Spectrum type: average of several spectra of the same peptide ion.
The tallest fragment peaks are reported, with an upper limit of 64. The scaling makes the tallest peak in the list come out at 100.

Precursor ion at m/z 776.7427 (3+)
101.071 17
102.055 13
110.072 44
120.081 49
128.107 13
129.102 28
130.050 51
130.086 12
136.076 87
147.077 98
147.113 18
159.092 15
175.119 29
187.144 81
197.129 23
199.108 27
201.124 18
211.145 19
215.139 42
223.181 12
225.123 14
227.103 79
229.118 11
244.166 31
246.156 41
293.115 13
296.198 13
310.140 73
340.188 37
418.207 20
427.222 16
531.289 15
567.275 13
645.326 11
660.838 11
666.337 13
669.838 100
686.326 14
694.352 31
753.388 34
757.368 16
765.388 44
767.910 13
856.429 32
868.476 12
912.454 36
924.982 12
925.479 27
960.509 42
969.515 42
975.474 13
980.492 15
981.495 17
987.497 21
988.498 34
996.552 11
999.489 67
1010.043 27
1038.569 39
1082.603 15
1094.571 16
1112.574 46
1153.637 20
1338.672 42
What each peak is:
101.071  immonium Q
110.072  immonium H
120.081  immonium F
130.050  y1-17
136.076  immonium Y
147.077  y1
293.115  y2-17
310.140  y2
567.275  internal PFHNA
666.337  internal PFHNAV
686.326  b6
757.368  b7
856.429  b8
960.509  b18^2
969.515  b9
975.474  y8
1010.043  b19^2
1082.603  b10
1153.637  b11
Assignment: ASVYHQAVILALSPFHNAVYQ
Reliability: 99%
Explained intensity: 35%; Bond coverage: 10 of 20; Residues the ladder does not order: A1-Q6, L12-S13, P14-A18

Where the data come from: Material from Escherichia coli was analysed. Note that fragmentation was by HCD.